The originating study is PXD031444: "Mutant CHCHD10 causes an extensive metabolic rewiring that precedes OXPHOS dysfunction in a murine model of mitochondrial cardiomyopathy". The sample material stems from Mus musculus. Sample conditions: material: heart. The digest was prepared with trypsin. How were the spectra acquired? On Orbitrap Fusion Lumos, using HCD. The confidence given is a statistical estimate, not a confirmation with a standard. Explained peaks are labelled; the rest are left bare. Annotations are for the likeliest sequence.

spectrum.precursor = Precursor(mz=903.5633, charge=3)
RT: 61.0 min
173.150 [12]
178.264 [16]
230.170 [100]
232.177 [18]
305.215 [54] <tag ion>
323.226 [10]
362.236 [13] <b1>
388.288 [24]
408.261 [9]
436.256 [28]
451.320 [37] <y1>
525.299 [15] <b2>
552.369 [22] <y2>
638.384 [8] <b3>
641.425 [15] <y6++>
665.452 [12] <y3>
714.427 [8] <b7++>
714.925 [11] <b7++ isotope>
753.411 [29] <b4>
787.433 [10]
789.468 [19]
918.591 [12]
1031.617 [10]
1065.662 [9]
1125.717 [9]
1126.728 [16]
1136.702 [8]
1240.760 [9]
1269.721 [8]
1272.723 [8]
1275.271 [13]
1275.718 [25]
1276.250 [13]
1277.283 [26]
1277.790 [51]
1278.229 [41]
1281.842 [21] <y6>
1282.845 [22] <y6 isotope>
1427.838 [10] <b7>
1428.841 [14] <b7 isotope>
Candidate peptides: {"[TMTpro]-GYLDK[TMTpro]LEPSK[TMTpro]ITK[TMTpro]": "99%"}
Mods: a TMTpro tag on the N-terminus, a TMTpro tag on K5, a TMTpro tag on K10 and a TMTpro tag on K13
Monoisotopic mass: 2707.6630 Da
Precursor mass error: +1.9 ppm
Explained intensity: 36%
Bond coverage: 8 of 12
Taxon: Mus musculus
Observed mass: 2707.668 Da